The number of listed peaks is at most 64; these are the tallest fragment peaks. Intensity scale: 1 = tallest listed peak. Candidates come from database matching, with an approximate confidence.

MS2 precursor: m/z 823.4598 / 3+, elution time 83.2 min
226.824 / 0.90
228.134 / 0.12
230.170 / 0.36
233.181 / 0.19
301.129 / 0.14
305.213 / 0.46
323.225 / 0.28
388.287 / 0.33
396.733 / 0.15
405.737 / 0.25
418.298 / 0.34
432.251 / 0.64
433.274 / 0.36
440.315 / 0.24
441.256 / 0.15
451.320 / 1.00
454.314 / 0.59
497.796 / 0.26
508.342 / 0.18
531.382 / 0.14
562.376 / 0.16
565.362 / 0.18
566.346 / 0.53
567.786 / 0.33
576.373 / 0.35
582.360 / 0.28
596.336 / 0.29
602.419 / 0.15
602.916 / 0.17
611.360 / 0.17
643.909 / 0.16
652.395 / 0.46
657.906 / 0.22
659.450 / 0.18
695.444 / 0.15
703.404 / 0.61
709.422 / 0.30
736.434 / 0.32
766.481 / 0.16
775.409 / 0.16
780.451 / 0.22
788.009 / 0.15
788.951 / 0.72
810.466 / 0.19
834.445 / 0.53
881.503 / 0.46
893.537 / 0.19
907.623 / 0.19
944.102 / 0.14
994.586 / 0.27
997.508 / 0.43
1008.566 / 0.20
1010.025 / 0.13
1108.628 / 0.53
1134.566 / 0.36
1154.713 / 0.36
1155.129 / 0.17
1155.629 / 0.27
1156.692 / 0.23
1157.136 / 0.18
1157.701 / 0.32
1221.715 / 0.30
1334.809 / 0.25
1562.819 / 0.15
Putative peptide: [+304.2071]-QYITALNIIHYMHDK[+304.2071]
Reliability: very strong, 99%
Next best: none close
Modifications: a TMTpro tag on the N-terminus and a TMTpro tag on K15; Error: +1.3 ppm; Share of listed intensity explained: 39%; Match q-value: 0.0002; Residues whose order the peaks leave open: none
Ion assignments:
226.824 / 0.90 (?)
228.134 / 0.12 (?)
230.170 / 0.36 (?)
233.181 / 0.19 (?)
301.129 / 0.14 (?)
305.213 / 0.46 (intact tag)
323.225 / 0.28 (?)
388.287 / 0.33 (?)
396.733 / 0.15 (?)
405.737 / 0.25 (?)
418.298 / 0.34 (?)
432.251 / 0.64 (?)
433.274 / 0.36 (b1)
440.315 / 0.24 (?)
441.256 / 0.15 (?)
451.320 / 1.00 (y1)
454.314 / 0.59 (?)
497.796 / 0.26 (?)
508.342 / 0.18 (?)
531.382 / 0.14 (?)
562.376 / 0.16 (?)
565.362 / 0.18 (?)
566.346 / 0.53 (y2)
567.786 / 0.33 (y6++)
576.373 / 0.35 (?)
582.360 / 0.28 (?)
596.336 / 0.29 (b2)
602.419 / 0.15 (?)
602.916 / 0.17 (?)
611.360 / 0.17 (?)
643.909 / 0.16 (?)
652.395 / 0.46 (?)
657.906 / 0.22 (?)
659.450 / 0.18 (?)
695.444 / 0.15 (?)
703.404 / 0.61 (y3)
709.422 / 0.30 (b3)
736.434 / 0.32 (b10++)
766.481 / 0.16 (?)
775.409 / 0.16 (?)
780.451 / 0.22 (?)
788.009 / 0.15 (?)
788.951 / 0.72 (?)
810.466 / 0.19 (b4)
834.445 / 0.53 (y4)
881.503 / 0.46 (b5)
893.537 / 0.19 (?)
907.623 / 0.19 (?)
944.102 / 0.14 (?)
994.586 / 0.27 (b6)
997.508 / 0.43 (y5)
1008.566 / 0.20 (?)
1010.025 / 0.13 (?)
1108.628 / 0.53 (b7)
1134.566 / 0.36 (y6)
1154.713 / 0.36 (?)
1155.129 / 0.17 (?)
1155.629 / 0.27 (?)
1156.692 / 0.23 (?)
1157.136 / 0.18 (?)
1157.701 / 0.32 (?)
1221.715 / 0.30 (b8)
1334.809 / 0.25 (b9)
1562.819 / 0.15 (?)

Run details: Peptides were produced with trypsin as the protease. Instrument of acquisition: Orbitrap Fusion Lumos.